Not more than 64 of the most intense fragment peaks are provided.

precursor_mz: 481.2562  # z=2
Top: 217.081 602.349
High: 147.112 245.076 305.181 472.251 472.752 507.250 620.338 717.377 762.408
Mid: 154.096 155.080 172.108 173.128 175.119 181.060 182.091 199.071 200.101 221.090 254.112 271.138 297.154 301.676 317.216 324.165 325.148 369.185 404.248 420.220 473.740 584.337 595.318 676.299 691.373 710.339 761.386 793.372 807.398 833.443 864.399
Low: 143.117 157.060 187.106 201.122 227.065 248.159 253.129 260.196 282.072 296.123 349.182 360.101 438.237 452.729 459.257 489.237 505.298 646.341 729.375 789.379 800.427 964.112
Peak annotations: [(172.11, "a2"), (175.12, "y1"), (182.09, "b2-H2O"), (200.10, "b2"), (253.13, "b3-H2O"), (254.11, "b3-NH3"), (271.14, "b3"), (324.17, "b4-H2O"), (325.15, "b4-NH3"), (349.18, "y3"), (420.22, "y4"), (438.24, "b5-NH3"), (472.25, "p-H2O++"), (472.75, "p-H2O++ isotope"), (489.24, "y5-H2O"), (507.25, "y5"), (595.32, "b7-H2O"), (620.34, "y6"), (691.37, "y7"), (762.41, "y8"), (833.44, "y9")]
Candidate: QAAALSASSR, probability 0.99
Formula: C38H68N14O15 | Precursor error: -1.0 ppm | Share of listed intensity explained: 38% | Cleavages seen: 8 of 9 | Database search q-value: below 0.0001 | Order not shown by the fragments: none

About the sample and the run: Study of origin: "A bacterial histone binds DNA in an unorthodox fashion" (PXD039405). The digestion used trypsin. Dissociation method: HCD.